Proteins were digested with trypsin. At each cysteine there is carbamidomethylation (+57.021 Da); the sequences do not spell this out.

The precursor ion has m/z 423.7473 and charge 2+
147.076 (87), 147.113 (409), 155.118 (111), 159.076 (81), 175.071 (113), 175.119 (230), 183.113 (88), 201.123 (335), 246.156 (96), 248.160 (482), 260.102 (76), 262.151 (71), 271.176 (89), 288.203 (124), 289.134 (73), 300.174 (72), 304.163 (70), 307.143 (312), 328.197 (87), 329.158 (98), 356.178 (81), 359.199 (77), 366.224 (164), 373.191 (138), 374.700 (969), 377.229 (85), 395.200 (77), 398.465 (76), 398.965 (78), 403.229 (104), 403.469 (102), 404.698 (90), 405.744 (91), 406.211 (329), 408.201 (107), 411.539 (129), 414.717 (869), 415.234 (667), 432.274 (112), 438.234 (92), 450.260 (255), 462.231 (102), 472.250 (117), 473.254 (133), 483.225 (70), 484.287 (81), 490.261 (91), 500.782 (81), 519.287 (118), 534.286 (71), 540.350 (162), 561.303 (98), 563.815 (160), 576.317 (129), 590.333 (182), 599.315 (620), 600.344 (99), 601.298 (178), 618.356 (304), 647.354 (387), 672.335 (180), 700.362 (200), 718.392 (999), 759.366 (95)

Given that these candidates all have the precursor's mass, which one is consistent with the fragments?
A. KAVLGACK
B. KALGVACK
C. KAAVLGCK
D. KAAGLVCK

Which one? D, KAAGLVCK. b and y ions matched to peaks: 5 for A, 5 for B, 7 for C and 9 for D.

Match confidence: 0.99
Marked peaks: 147.113: y1 | 307.143: y2 | 406.211: y3 | 576.317: y5 | 647.354: y6 | 718.392: y7 | 271.176: b3 | 328.197: b4 | 540.350: b6 | 289.134: y2-18 | 183.113: b2-17 | 415.234: p-17^2+ | 373.191: int LVC